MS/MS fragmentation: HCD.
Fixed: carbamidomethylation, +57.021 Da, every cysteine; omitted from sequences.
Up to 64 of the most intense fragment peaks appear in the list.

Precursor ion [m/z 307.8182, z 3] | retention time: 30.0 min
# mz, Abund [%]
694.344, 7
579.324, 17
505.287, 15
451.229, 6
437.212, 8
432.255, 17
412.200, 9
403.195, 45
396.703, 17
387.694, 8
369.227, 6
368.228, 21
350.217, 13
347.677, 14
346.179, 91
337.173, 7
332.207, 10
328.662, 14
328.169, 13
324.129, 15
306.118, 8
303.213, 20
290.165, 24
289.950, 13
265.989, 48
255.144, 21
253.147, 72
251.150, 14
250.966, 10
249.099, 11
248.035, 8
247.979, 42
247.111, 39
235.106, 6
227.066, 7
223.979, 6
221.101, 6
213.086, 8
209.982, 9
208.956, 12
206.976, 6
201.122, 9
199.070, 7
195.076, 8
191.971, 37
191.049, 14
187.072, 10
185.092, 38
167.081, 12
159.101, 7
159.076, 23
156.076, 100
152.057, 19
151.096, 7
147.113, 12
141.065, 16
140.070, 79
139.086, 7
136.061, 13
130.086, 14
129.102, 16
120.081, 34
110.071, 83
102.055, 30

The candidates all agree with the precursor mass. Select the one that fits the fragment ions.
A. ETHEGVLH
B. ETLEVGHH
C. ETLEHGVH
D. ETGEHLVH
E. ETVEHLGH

D, sequence ETGEHLVH. Count of matched b and y ions: 5 for A, 3 for B, 4 for C, 7 for D and 3 for E.

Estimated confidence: 0.99
Fragment assignments:
102.055 a1
110.071 H immonium
156.076 y1
213.086 b2-H2O
253.147 y4^2+
255.144 y2
306.118 int. GEH-H2O
324.129 int. GEH
337.173 y6-H2O^2+
346.179 y6^2+
350.217 y3-H2O
368.228 y3
387.694 y7-H2O^2+
396.703 y7^2+
437.212 int. GEHL
505.287 y4